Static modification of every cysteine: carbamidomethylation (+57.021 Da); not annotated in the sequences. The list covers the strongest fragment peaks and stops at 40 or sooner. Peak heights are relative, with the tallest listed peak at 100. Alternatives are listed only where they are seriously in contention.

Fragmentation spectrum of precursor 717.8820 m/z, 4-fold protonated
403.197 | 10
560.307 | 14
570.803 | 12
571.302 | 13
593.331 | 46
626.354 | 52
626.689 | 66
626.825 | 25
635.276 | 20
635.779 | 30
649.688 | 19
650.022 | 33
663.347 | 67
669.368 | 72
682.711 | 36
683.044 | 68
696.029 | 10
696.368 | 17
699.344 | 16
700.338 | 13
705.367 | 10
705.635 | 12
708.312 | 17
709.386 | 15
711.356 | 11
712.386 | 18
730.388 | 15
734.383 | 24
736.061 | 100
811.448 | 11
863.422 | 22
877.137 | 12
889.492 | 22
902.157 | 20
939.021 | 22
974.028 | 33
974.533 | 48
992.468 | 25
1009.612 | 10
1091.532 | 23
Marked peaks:
y7: 663.347
y8 +A: 734.383
y9 +E: 863.422
y10 +E: 992.468
y11 +V: 1091.532
b15^3+: 560.307
b16^2+ +V: 889.492
b16^3+: 593.331
b17^2+ +V: 939.021
b17^3+: 626.354
b18^3+ +E: 669.368
b19^3+ +E: 712.386
b20^3+ +A: 736.061
b17^3+ isotope: 626.689
Peptide: SARRARAPRAEVEEVVVEEAPKAGSGF (prob. 60%)
Observed mass: 2867.499 Da

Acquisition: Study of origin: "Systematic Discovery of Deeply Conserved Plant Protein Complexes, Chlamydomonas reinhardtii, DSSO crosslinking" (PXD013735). The material is from Chlamydomonas reinhardtii. Conditions of this sample: run type: fraction series; strain: UTEX 90; material: whole-cell native extract; treatment: DSSO crosslinking (0.5 mM, 1 hour); extract: size exclusion chromatography fraction of native extract; fraction: SEC fraction 15. Peptides were generated by digestion with chymotrypsin. Measured on Orbitrap Fusion Lumos (CID).